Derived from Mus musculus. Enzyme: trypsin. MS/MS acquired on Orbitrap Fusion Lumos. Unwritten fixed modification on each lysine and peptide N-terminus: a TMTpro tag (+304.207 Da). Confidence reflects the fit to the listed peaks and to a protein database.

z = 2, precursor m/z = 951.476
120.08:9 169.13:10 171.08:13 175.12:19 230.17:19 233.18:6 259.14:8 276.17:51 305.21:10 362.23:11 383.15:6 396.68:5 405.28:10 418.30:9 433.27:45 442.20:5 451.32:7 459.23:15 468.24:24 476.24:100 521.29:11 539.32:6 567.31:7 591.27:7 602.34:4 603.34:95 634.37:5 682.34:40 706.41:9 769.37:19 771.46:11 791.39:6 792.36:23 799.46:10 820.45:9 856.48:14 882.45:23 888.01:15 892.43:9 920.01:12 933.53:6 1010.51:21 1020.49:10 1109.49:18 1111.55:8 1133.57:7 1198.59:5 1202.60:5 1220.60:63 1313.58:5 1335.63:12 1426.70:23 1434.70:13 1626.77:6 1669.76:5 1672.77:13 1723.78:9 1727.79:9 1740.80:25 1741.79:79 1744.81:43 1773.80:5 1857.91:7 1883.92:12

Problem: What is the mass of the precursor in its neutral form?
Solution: 1900.937 Da [(m/z − 1.00728) × 2].

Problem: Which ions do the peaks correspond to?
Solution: y1 +R (175.12), y2 +T (276.17), y4 +AE (476.24), y5 +D (591.27), y7 +SL (791.39), y8 +T (892.43), y9 +Q (1020.49), y10 +L (1133.57), y11 +S (1220.60), y12 +D (1335.63), y13 +V (1434.70), b1 +M(diox) (468.24), b2 +V (567.31), b3 +D (682.34), b4 +S (769.37), b5 +L (882.45), b6 +Q (1010.51), b7 +T (1111.55), b8 +S (1198.59), b10 +LD (1426.70), b12 +AE (1626.77), y2-NH3 (259.14), y11-H2O (1202.60), a2 (539.32), whole tag (305.21)

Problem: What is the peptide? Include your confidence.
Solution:
1) M(diox)VDSLQTSLDAETR (prob. 90%)

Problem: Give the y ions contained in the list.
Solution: y1, y2, y4, y5, y7, y8, y9, y10, y11, y12 and y13.

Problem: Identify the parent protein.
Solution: Myosin-6 (Myh6, Q02566), residues 1595 to 1608 (other genes whose proteins hold it: 1).